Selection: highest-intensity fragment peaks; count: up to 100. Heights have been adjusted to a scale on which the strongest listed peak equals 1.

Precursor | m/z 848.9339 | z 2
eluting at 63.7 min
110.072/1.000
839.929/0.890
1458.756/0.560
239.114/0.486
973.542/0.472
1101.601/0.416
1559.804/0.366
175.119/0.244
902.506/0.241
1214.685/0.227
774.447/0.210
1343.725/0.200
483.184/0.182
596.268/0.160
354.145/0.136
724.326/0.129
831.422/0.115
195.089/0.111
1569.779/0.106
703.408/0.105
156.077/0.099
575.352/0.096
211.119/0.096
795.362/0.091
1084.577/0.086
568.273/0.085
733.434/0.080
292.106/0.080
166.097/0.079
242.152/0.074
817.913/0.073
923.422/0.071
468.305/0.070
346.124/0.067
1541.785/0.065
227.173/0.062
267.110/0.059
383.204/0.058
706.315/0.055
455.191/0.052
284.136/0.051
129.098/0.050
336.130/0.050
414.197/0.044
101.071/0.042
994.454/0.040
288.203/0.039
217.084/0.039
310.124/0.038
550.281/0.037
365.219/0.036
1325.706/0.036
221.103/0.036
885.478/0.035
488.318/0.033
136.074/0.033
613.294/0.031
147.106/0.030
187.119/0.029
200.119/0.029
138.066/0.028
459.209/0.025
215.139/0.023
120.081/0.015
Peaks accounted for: y(1) +R = 175.119, y(2) +L = 288.203, y(4) +SL = 488.318, y(5) +S = 575.352, y(6) +Q = 703.408, y(7) +A = 774.447, y(8) +Q = 902.506, y(9) +A = 973.542, y(10) +Q = 1101.601, y(11) +L = 1214.685, y(12) +E = 1343.725, y(13) +D = 1458.756, y(14) +T = 1559.804, b(2) +HT = 239.114, b(3) +D = 354.145, b(4) +E = 483.184, b(5) +L = 596.268, b(6) +Q = 724.326, b(7) +A = 795.362, b(8) +Q = 923.422, b(9) +A = 994.454, y(8)-NH3 = 885.478, y(10)-NH3 = 1084.577, y(12)-H2O = 1325.706, y(14)-H2O = 1541.785, b(2)-H2O = 221.103, b(3)-H2O = 336.130, b(6)-H2O = 706.315, a(2) = 211.119, a(4) = 455.191, a(5) = 568.273, prec-H2O^2+ = 839.929, TD internal = 217.084, LL internal = 227.173, LQ internal = 242.152, TDE internal = 346.124, TDEL internal = 459.209, imm(Q) = 101.071, imm(H) = 110.072
Peptide call: HTDELQAQAQSSLLR
Estimated probability: 99%
Other contenders: none found
Mods: none
Chemical formula: C70H117N23O26
Error: -0.4 ppm
Share of listed intensity explained: 84%
Backbone bonds with an ion: 13 of 14
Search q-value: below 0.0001
Precursor neutral mass: 1695.853 Da
Stretches of unproven order: S12-L13

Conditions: The sample originates from Gallus gallus. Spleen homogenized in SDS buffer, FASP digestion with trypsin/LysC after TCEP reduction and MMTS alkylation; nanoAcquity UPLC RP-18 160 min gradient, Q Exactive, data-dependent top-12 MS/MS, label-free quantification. The sample: strain: specific-pathogen-free White Leghorn; material: spleen; time: 4 days post-infection. Proteolytic enzyme: trypsin. Which instrument? Q Exactive.